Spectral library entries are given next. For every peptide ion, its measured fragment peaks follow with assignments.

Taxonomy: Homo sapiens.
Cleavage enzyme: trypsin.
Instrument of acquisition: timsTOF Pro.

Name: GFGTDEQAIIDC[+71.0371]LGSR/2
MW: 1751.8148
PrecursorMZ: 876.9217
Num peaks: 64
283.147 13
319.178 44 y3
345.157 15 b4-H2O
403.153 14
432.261 18 y4
478.196 37 b5
555.299 24
566.297 12
571.217 27
579.241 24 a6
589.227 38 b6-H2O
600.279 13
602.250 15
606.301 64 y5
607.237 36 b6
608.306 17
624.256 14
633.318 17
678.280 13
699.277 12
700.257 14
715.326 15
719.863 35
720.363 574
721.328 210 y6
735.297 48 b7
765.865 23 y14-H2O++
778.330 20
789.313 21 b8-NH3
802.397 15
806.332 72 b8
834.413 204 y7
835.441 16
837.401 20
857.377 12
901.406 23 b9-H2O
903.396 14
916.450 35
919.413 74 b9
947.496 155 y8
958.487 19
1018.532 205 y9
1032.507 15 b10
1070.513 16
1130.543 13
1130.588 28
1131.590 32
1146.588 82 y10
1147.522 19 b11
1275.632 61 y11
1294.696 36
1342.656 13
1342.679 30
1343.659 28
1390.658 22 y12
1440.725 999
1491.724 18 y13
1548.734 21 y14
1695.806 21 y15
1715.768 33
1734.794 53
1736.938 19
1750.844 407
1755.836 70
How sure: secure

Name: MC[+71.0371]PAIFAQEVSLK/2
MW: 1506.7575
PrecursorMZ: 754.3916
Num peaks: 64
278.104 202 a2
282.179 28
284.198 22
306.095 202 b2
340.162 22
343.142 44 C[+71.0371]PA internal
347.235 28 y3
429.257 24
446.306 59 y4
456.233 44
474.185 49 b4
477.237 39
500.287 24 PAIFA internal
503.783 48
531.280 28
575.338 46 y5
586.829 33
587.270 46 b5
588.305 24
621.332 31
628.344 34 PAIFAQ internal
686.365 25 y6-NH3
702.376 25
703.392 96 y6
704.335 24
722.389 22
729.365 25
737.388 22
756.418 32 y7-H2O
757.381 69
774.438 200 y7
788.455 44
796.425 45
801.382 24
856.457 49
889.495 53
903.458 55
903.488 26 y8-H2O
921.503 328 y8
925.470 27
931.471 47
932.521 182
944.544 56
960.951 33
966.527 25
1005.554 54
1034.590 82 y9
1036.588 47
1075.574 79
1105.634 27 y10
1106.636 28 y10 isotope
1121.582 24
1148.615 22
1149.560 65
1154.504 30
1202.678 999 y11
1226.667 28
1226.678 83
1242.675 46
1293.670 35
1295.659 30
1337.700 31
1376.726 100 y12
1506.769 216
How sure: secure